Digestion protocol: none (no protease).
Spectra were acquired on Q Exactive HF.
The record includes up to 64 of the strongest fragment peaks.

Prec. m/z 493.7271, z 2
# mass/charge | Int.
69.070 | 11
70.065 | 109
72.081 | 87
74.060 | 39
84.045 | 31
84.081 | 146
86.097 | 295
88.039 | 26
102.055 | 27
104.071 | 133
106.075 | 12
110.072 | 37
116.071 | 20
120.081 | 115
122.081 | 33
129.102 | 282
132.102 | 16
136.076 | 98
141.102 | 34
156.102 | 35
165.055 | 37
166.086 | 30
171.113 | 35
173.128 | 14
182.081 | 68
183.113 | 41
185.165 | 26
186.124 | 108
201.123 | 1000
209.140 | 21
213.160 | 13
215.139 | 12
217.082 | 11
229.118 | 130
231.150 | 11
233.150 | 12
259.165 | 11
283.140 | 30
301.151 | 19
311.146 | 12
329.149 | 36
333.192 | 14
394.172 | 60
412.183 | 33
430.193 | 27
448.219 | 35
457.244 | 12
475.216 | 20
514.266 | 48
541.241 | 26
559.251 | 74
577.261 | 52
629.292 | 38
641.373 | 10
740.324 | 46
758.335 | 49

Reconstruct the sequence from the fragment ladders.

The precursor appears at m/z 493.7271 with charge 2+; its neutral mass is 985.440 Da.

The y-ion series, read from the C-terminus, with a start of 19.018 (water plus a proton):
y1 182.081: +163.063 = Y
y2 329.149: +147.068 = F
y3 457.244: +128.095 = K
y4 514.266: +57.022 = G
y5 629.292: +115.026 = D
y6 758.335: +129.043 = E
Delta (MH+ - last y): 228.11 = perhaps D + L/I, or E + V, or M + P (order unknown)

Putting the steps together: {228.11}EDGKFY. This is not a full sequence.

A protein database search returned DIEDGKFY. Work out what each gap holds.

Gap 228.11 -> DI (228.111)
The peptide's calculated mass is 985.439 Da.

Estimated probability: 99%
Explained peaks:
m/z 84.045: imm. E-H2O
m/z 84.081: imm. K-NH3
m/z 86.097: imm. L/I
m/z 88.039: a1
m/z 102.055: imm. E
m/z 120.081: imm. F
m/z 136.076: imm. Y
m/z 182.081: y1
m/z 186.124: GK internal
m/z 201.123: a2
m/z 229.118: b2
m/z 301.151: DGK internal
m/z 329.149: y2
m/z 333.192: GKF internal
m/z 430.193: EDGK internal
m/z 448.219: DGKF internal
m/z 457.244: y3
m/z 514.266: y4
m/z 629.292: y5
m/z 740.324: y6-H2O
m/z 758.335: y6